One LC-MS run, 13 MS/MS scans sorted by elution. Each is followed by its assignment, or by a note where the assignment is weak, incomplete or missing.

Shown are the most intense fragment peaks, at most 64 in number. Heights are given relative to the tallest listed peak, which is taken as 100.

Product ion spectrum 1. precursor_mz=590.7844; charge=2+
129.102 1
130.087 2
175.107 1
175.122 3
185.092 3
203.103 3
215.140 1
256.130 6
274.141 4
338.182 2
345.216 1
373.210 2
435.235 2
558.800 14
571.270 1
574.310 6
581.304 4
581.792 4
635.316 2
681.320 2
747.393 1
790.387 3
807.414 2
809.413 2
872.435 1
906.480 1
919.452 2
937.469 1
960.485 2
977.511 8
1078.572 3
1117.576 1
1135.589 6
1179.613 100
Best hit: unassigned
Some peaks fit a peptide that may have been co-isolated: TTAVTDPRYR, charge 2, m/z 590.31; its peaks: b2 203.103, b3 274.141, y2 338.182, b4 373.210, y6 807.414, y7 906.480, y8 977.511

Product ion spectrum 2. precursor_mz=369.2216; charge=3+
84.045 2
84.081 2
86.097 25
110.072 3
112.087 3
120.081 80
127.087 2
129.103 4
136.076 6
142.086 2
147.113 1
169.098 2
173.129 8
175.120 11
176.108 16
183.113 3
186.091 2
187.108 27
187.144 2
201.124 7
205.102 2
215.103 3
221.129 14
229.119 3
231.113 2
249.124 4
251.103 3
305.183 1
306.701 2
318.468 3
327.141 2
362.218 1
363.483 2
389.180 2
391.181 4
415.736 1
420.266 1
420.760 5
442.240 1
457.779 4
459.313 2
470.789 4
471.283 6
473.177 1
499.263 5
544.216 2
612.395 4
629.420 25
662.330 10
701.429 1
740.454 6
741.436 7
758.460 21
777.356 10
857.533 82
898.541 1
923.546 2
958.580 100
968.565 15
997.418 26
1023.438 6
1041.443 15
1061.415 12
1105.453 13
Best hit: FTVEGIKRR (very high)
Chemical formula: C49H84N16O13
Monoisotopic mass: 1104.6404 Da
Backbone bonds with an ion: 6 of 8
Source protein: DNA dC->dU-editing enzyme APOBEC-3C (APOBEC3C, Q9NRW3)
Order not shown by the fragments: G5-I6, K7-R8
Identified fragments:
ion	m/z
y1	175.120
y3	459.313
y5	629.420
y6	758.460
y7	857.533
y8	958.580
b2	249.124
y5-NH3	612.395
y5-NH3^2	306.701
y6-H2O	740.454
y6-NH3	741.436
y7-H2O^2	420.266
y7-NH3^2	420.760
y8-H2O^2	470.789
y8-NH3^2	471.283
b2-H2O	231.113
a2	221.129
internal TV-CO	173.129
internal TV-H2O	183.113
internal TV	201.124
internal VE	229.119
imm. E-H2O	84.045
imm. K-NH3	84.081
imm. L/I	86.097
imm. R-NH3	112.087
imm. F	120.081

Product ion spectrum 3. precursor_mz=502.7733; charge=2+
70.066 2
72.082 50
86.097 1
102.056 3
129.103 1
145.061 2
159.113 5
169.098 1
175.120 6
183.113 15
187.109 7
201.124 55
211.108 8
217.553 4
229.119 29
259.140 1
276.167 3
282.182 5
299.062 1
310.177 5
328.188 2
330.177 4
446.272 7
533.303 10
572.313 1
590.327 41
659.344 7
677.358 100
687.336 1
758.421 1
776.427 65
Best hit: unidentified

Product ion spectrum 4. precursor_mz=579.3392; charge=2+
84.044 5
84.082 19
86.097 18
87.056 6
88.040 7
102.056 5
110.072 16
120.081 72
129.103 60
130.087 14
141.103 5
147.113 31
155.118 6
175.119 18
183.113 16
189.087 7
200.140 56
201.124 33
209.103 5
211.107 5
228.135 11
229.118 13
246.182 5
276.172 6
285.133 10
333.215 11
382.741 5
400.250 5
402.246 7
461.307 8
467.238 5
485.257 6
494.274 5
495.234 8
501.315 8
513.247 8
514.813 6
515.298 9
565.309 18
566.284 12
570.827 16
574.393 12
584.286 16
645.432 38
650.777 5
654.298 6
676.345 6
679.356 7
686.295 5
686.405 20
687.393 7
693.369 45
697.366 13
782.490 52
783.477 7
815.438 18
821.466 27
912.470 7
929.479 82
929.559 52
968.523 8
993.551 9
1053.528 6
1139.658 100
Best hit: EVFHAIKSVK (very high)
Chemical formula: C54H88N14O14
Monoisotopic mass: 1156.6604 Da
Backbone bonds with an ion: 9 of 9
Source protein: Coatomer subunit beta (COPB1, P53618)
Order not shown by the fragments: none
Identified fragments:
ion	m/z
y1	147.113
y2	246.182
y3	333.215
y4	461.307
y5	574.393
y6	645.432
y7	782.490
y8	929.559
y9^2	514.813
b2	229.118
b4	513.247
b5	584.286
b6	697.366
y1-H2O	129.103
y1-NH3	130.087
y7-H2O^2	382.741
b2-H2O	211.107
b4-H2O	495.234
b6-H2O	679.356
b9-H2O	993.551
a1	102.056
a2	201.124
precursor-NH3^2	570.827
internal HA	209.103
internal FH	285.133
imm. E-H2O	84.044
imm. K-NH3	84.082
imm. L/I	86.097
imm. H	110.072
imm. F	120.081
Probable second peptide in the scan: NINEGQVQVR, charge 2, m/z 578.81; its peaks: y1 175.119, b2 228.135, y3 402.246, y4 501.315, y7 815.438, y8 929.479

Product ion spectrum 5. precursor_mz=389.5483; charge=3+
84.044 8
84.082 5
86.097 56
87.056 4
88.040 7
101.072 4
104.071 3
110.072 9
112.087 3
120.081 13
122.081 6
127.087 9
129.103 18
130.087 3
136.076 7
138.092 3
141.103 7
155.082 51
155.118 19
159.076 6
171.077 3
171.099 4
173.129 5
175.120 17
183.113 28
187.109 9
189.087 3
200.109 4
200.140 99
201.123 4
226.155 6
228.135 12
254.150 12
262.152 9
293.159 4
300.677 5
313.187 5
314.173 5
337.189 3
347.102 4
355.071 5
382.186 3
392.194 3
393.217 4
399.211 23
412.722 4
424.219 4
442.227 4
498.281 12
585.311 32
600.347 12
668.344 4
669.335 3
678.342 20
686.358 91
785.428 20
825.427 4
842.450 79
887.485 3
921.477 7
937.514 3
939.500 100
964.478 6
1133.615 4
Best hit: NLPGVTSVHSR (very high)
Chemical formula: C49H83N17O16
Monoisotopic mass: 1165.6204 Da
Backbone bonds with an ion: 9 of 10
Source protein: 26S proteasome non-ATPase regulatory subunit 13 (PSMD13, Q9UNM6)
Order not shown by the fragments: N1-L2
Identified fragments:
ion	m/z
y1	175.120
y2	262.152
y3	399.211
y3^2	200.109
y4	498.281
y5	585.311
y5^2	293.159
y6	686.358
y7	785.428
y7^2	393.217
y8	842.450
y9	939.500
b2	228.135
y3-NH3	382.186
y6-H2O	668.344
y6-NH3	669.335
y8-NH3	825.427
y8-H2O^2	412.722
a1	87.056
a2	200.140
internal PG-CO	127.087
internal PG	155.082
internal TS-H2O	171.077
internal VT-CO	173.129
internal VT-H2O	183.113
internal SV	187.109
internal TS	189.087
internal VT	201.123
internal PGV	254.150
imm. L/I	86.097
imm. H	110.072
imm. R-NH3	112.087

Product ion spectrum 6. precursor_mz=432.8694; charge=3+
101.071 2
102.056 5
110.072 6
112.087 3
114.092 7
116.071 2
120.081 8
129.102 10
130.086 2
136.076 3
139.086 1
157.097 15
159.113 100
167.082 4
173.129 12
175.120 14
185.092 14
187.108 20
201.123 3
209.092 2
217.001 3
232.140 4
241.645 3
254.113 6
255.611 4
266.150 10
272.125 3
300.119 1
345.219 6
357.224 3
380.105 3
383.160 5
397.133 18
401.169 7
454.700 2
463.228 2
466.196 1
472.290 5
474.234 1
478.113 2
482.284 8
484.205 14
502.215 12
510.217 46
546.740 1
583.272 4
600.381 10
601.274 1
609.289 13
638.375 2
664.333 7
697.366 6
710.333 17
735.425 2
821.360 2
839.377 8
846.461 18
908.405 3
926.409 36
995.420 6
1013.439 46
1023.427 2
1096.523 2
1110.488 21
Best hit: no peptide assigned

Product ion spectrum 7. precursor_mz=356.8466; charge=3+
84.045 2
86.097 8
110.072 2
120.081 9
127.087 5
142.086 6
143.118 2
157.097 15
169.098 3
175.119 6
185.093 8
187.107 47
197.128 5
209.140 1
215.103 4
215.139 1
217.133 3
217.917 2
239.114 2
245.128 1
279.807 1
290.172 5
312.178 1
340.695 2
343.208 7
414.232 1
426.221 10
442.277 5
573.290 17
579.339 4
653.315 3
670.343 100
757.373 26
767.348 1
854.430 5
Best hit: DVPSPFNHR (very high)
Chemical formula: C47H69N15O14
Monoisotopic mass: 1067.5148 Da
Backbone bonds with an ion: 7 of 8
Source protein: Drebrin (DBN1, Q16643)
Order not shown by the fragments: D1-V2
Identified fragments:
ion	m/z
y1	175.119
y2	312.178
y3	426.221
y4	573.290
y5	670.343
y6	757.373
y7	854.430
b2	215.103
y5-NH3	653.315
a2	187.107
internal PS-CO	157.097
internal PS	185.093
internal VP	197.128
internal PF-CO	217.133
internal PF	245.128
imm. H	110.072
imm. F	120.081

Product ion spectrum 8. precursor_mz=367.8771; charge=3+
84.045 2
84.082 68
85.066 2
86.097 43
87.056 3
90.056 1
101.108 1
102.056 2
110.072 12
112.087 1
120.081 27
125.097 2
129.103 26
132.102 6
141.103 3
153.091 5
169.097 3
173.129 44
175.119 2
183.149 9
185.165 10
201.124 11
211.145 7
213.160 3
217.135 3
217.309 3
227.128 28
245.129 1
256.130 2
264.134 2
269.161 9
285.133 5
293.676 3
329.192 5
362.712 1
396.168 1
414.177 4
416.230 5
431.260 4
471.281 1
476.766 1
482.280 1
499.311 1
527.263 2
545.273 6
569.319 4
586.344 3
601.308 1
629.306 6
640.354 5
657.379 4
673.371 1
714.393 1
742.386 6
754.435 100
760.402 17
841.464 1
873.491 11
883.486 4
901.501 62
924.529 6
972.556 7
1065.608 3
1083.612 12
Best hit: SLFPASPRAR (very high)
Chemical formula: C49H80N16O13
Monoisotopic mass: 1100.6091 Da
Backbone bonds with an ion: 6 of 9
Source protein: Pleckstrin homology-like domain family A member 2 (PHLDA2, Q53GA4)
Order not shown by the fragments: S1-L2, P7-A9
Identified fragments:
ion	m/z
y1	175.119
y4	499.311
y5	586.344
y5^2	293.676
y6	657.379
y6^2	329.192
y7	754.435
y8	901.501
b2	201.124
y4-NH3	482.280
y5-NH3	569.319
y6-NH3	640.354
y8-H2O	883.486
a2	173.129
internal PA-CO	141.103
internal PA	169.097
internal FP-CO	217.135
internal FP	245.129
internal PAS	256.130
imm. L/I	86.097
imm. R-NH3	112.087
imm. F	120.081

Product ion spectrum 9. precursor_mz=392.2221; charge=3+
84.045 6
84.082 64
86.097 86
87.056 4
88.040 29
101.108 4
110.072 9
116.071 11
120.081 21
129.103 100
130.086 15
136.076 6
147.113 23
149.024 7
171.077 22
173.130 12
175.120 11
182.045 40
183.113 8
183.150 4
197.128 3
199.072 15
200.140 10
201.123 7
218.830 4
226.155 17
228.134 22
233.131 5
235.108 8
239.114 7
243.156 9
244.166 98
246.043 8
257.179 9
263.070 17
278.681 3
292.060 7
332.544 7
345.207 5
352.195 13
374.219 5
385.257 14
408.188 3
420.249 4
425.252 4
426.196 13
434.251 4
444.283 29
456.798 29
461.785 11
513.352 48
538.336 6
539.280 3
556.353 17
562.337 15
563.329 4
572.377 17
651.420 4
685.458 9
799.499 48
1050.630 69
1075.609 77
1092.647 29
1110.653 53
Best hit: DM(+15.99)INIKSIPK (very high)
Chemical formula: C51H91N13O16S
Monoisotopic mass: 1173.6427 Da
Backbone bonds with an ion: 7 of 9
Source protein: NADH dehydrogenase [ubiquinone] 1 alpha subcomplex assembly factor 4 (NDUFAF4, Q9P032)
Order not shown by the fragments: D1-M2, S7-I8
Identified fragments:
ion	m/z
y1	147.113
y2	244.166
y4	444.283
y5	572.377
y6	685.458
y7	799.499
y8^2	456.798
b2	263.070
y1-H2O	129.103
y1-NH3	130.086
y2-H2O	226.155
b2-CH4SO	199.072
b4-CH4SO	426.196
b5-CH4SO	539.280
a1	88.040
imm. K-NH3	84.082
imm. L/I	86.097
imm. N	87.056
imm. K	101.108

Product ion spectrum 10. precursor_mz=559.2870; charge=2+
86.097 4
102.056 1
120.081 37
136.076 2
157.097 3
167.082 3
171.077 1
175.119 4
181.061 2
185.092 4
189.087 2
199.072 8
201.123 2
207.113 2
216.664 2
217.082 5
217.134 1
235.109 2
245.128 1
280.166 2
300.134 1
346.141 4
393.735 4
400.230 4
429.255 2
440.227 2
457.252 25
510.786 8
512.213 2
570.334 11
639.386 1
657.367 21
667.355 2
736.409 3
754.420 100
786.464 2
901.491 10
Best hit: ESFPSIGPQR (very high)
Chemical formula: C49H76N14O16
Monoisotopic mass: 1116.5564 Da
Backbone bonds with an ion: 7 of 9
Source protein: Calcineurin-binding protein cabin-1 (CABIN1, Q9Y6J0)
Order not shown by the fragments: E1-S2, P8-Q9
Identified fragments:
ion	m/z
y1	175.119
y3	400.230
y4	457.252
y5	570.334
y6	657.367
y7	754.420
y8	901.491
b2	217.082
y4-NH3	440.227
y7-H2O	736.409
b2-H2O	199.072
b3-H2O	346.141
a1	102.056
a2	189.087
internal PS-CO	157.097
internal PS-H2O	167.082
internal PS	185.092
internal SI	201.123
internal SF-CO	207.113
internal FP-CO	217.134
internal SF	235.109
internal FP	245.128
imm. L/I	86.097
imm. F	120.081

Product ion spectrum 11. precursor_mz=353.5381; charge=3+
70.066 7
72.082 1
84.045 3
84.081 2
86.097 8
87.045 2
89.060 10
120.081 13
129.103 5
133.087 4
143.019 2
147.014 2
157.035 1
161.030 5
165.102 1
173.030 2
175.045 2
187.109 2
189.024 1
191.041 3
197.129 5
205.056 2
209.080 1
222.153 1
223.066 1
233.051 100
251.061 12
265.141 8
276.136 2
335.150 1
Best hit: unidentified

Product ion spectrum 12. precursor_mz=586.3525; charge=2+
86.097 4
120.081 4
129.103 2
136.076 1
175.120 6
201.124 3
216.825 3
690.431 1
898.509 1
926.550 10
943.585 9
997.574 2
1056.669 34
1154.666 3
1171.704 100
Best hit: DIPRGIFVVR (very high)
Chemical formula: C54H90N16O13
Monoisotopic mass: 1170.6873 Da
Backbone bonds with an ion: 5 of 9
Source protein: U6 snRNA-associated Sm-like protein LSm1 (LSM1, O15116)
Order not shown by the fragments: P3-R4, G5-V8
Identified fragments:
ion	m/z
y1	175.120
y6	690.431
y8	943.585
y9	1056.669
b8	898.509
b9	997.574
y8-NH3	926.550
a2	201.124
precursor	1171.704
imm. L/I	86.097
imm. F	120.081

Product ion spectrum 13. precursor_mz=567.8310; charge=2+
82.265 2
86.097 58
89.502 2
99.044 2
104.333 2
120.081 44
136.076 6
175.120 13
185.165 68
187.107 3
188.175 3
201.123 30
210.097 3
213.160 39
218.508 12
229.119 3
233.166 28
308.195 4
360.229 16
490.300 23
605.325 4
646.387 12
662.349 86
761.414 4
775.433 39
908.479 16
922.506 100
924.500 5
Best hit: LVFIGDTLTR (very high)
Chemical formula: C52H87N13O15
Monoisotopic mass: 1133.6445 Da
Backbone bonds with an ion: 6 of 9
Source protein: Enhancer of filamentation 1 (NEDD9, Q14511)
Order not shown by the fragments: L1-V2, T7-T9
Identified fragments:
ion	m/z
y1	175.120
y4	490.300
y5	605.325
y6	662.349
y7	775.433
y8	922.506
b2	213.160
b3	360.229
a2	185.165
imm. L/I	86.097
imm. F	120.081

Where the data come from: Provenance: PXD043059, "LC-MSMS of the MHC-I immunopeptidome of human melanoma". Derived from Homo sapiens. Tissue or cell lysis in CHAPS buffer, MHC I immunoprecipitation with W6/32 antibody beads, acid elution, C18 stage-tip peptide isolation; nanoLC-MS/MS on Orbitrap (Q Exactive HF / HF-X), positive mode, data-dependent acquisition. Recorded for this sample: extract: MHC class I immunoprecipitated peptides. These are peptides measured without any protease digest.